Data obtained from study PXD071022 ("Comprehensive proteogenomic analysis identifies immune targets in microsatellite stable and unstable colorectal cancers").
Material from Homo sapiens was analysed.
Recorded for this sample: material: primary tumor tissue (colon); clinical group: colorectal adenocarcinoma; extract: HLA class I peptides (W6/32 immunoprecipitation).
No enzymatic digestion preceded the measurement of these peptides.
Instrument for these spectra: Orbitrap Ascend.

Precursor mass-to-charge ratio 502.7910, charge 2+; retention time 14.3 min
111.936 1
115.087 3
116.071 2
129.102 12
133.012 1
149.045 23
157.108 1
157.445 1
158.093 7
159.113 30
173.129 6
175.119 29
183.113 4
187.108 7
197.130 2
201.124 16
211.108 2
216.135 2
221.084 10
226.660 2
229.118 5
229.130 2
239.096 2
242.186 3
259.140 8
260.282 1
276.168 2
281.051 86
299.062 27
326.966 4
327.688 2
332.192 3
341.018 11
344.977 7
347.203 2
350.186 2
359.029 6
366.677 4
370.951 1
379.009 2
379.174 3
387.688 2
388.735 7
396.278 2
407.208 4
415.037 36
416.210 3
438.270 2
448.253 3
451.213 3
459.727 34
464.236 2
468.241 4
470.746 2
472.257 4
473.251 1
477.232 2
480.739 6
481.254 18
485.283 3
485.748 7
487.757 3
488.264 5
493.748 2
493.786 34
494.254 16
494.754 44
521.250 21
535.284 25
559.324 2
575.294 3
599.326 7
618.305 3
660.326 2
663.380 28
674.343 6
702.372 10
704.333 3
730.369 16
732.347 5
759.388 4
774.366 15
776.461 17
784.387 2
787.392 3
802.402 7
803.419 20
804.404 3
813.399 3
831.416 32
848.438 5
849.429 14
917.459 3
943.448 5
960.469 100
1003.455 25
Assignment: EVIKSTATR
Probability: 0.99
Modifications: none | Formula: C42H77N13O15 | Calculated monoisotopic mass: 1003.5662 Da | Source protein: Thyroid receptor-interacting protein 11 (TRIP11, Q15643) | Residues: 453-461 | Taxon: Homo sapiens
Annotated peaks: 175.119 [y1 +R]; 276.168 [y2 +T]; 347.203 [y3 +A]; 448.253 [y4 +T]; 535.284 [y5 +S]; 663.380 [y6 +K]; 332.192 [y6(2+)]; 776.461 [y7 +I]; 388.735 [y7(2+)]; 438.270 [y8(2+) +V]; 229.118 [b2 +EV]; 157.108 [y1-H2O]; 158.093 [y1-NH3]; 259.140 [y2-NH3]; 211.108 [b2-H2O]; 201.124 [a2]; 493.786 [precursor-H2O(2+)]